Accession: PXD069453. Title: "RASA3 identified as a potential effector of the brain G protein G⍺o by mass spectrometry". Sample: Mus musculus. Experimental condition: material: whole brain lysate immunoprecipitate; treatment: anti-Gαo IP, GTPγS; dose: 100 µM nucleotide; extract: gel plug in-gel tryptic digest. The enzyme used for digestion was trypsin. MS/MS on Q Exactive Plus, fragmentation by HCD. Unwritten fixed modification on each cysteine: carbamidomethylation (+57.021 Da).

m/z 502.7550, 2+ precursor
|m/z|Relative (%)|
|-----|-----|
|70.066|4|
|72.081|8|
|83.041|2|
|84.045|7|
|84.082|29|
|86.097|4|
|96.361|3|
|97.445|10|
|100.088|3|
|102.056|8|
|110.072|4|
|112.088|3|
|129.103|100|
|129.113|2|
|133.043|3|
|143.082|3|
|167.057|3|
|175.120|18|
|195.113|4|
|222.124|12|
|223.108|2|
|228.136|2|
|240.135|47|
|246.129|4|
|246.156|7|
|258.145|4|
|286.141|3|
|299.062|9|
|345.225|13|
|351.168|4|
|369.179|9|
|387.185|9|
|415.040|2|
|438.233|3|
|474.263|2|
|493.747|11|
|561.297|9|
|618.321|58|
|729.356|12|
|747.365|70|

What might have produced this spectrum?
* EKEGSEVAR 99%

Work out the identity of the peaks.
72.081 immonium V
84.045 immonium E-H2O
84.082 immonium K-NH3
102.056 a1
112.088 immonium R-NH3
129.113 immonium R
175.120 y1
240.135 b2-H2O
246.156 y2
258.145 b2
345.225 y3
369.179 b3-H2O
387.185 b3
438.233 y8 2+
474.263 y4
493.747 precursor-H2O 2+
561.297 y5
618.321 y6
729.356 y7-H2O
747.365 y7

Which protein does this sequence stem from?
Vacuolar protein sorting-associated protein 53 homolog (Vps53, Q8CCB4), residues 535 to 543.